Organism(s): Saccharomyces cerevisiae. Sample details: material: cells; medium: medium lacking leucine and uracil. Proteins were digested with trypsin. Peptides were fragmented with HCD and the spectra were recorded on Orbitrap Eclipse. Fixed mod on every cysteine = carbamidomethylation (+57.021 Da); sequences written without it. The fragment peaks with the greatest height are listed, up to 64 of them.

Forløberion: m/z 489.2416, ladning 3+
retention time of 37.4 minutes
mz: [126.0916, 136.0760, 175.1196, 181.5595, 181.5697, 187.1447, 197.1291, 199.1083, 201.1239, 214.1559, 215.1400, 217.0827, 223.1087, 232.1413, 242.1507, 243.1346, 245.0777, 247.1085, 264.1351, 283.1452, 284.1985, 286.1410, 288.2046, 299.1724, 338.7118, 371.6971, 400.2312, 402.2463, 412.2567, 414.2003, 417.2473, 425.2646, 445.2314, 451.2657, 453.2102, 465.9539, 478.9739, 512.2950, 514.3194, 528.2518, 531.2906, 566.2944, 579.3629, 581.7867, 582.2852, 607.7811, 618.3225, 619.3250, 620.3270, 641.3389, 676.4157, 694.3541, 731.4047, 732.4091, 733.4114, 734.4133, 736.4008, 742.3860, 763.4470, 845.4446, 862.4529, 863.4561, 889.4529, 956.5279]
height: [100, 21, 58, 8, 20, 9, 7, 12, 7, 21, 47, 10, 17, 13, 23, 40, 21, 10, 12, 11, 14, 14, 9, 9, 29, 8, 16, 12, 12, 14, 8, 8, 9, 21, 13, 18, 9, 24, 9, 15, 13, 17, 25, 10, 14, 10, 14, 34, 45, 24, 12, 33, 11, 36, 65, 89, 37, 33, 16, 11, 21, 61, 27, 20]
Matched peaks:
- y1 +R, 175.1196
- y2 +L, 288.2046
- y3 +H, 425.2646
- y4 +S, 512.2950
- y5 +E, 641.3389
- y6 +T, 742.3860
- y6++, 371.6971
- y7 +F, 889.4529
- y7++, 445.2314
- b2 +DK(ac), 286.1410
- b3 +Q, 414.2003
- y9-H2O++, 581.7867
- y9-NH3++, 582.2852
- immonium K(ac)-NH3, 126.0916
- immonium Y, 136.0760
Peptide call: DK(ac)QYFTESHLR
ID confidence: very high
Molecular formula: C65H96N18O21; Theoretical neutral mass: 1464.6997 Da; Mass error: +2.2 ppm; Share of listed intensity explained: 26%; Protein: ATP-dependent helicase HRQ1 (HRQ1, Q05549); Residues whose order the peaks leave open: D1-K2